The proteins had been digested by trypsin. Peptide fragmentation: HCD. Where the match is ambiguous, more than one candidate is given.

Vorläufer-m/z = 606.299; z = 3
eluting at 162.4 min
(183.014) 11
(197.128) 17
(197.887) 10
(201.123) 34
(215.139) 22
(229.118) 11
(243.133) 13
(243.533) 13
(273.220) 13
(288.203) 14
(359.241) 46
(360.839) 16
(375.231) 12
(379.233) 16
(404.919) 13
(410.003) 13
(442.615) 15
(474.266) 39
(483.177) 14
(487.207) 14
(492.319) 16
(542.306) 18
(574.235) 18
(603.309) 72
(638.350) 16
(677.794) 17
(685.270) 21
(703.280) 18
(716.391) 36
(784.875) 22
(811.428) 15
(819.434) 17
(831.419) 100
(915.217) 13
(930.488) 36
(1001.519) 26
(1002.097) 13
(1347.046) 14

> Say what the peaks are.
[(288.203, "y2 +IR"), (359.241, "y3 +A"), (474.266, "y4 +D"), (603.309, "y5 +E"), (716.391, "y6 +I"), (831.419, "y7 +D"), (930.488, "y8 +V"), (1001.519, "y9 +A"), (243.133, "b2 +EL"), (574.235, "b5 +SDE"), (703.280, "b6 +E"), (685.270, "b6-H2O"), (215.139, "a2"), (201.123, "internal LS"), (229.118, "internal DI"), (487.207, "internal DEEL")]

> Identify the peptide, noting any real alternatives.
ELSDEELAVDIEDAIR (confidence 0.99)

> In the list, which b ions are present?
b2, b5 and b6.

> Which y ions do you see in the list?
y2, y3, y4, y5, y6, y7, y8 and y9.

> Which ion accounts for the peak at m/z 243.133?
The ion b2 accounts for m/z 243.133: the first 2 residues (EL), charge 1+.